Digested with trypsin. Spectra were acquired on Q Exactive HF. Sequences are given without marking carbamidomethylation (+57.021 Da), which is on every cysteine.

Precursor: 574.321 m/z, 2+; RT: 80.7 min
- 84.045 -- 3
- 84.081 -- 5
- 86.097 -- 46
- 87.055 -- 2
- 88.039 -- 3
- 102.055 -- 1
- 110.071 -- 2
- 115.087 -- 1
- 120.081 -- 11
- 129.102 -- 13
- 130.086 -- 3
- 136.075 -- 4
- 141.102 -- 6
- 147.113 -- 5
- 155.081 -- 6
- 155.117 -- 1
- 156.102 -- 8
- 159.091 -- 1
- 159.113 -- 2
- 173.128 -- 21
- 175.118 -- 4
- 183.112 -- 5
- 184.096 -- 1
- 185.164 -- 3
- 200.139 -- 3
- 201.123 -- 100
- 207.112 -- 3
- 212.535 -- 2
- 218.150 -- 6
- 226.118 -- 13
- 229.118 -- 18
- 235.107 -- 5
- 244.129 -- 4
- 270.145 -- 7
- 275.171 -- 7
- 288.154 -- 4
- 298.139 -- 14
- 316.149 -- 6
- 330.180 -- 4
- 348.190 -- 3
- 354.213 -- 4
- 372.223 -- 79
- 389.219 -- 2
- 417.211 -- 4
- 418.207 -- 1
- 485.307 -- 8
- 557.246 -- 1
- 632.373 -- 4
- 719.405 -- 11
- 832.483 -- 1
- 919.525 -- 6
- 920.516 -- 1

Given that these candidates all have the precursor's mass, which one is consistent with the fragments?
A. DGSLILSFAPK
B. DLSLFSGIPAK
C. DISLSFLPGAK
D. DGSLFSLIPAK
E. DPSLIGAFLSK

It is C, DISLSFLPGAK.

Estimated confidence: 0.99
Identified fragments: 84.081 = imm. K-NH3, 86.097 = imm. L/I, 88.039 = a1, 120.081 = imm. F, 129.102 = y1-H2O, 130.086 = y1-NH3, 147.113 = y1, 155.081 = PG internal, 200.139 = y2-H2O, 201.123 = a2, 207.112 = SF-CO internal, 218.150 = y2, 226.118 = PGA internal, 229.118 = b2, 235.107 = SF internal, 275.171 = y3, 288.154 = a3, 298.139 = b3-H2O, 316.149 = b3, 330.180 = LSF-H2O internal, 348.190 = LSF internal, 354.213 = y4-H2O, 372.223 = y4, 485.307 = y5, 632.373 = y6, 719.405 = y7, 832.483 = y8, 919.525 = y9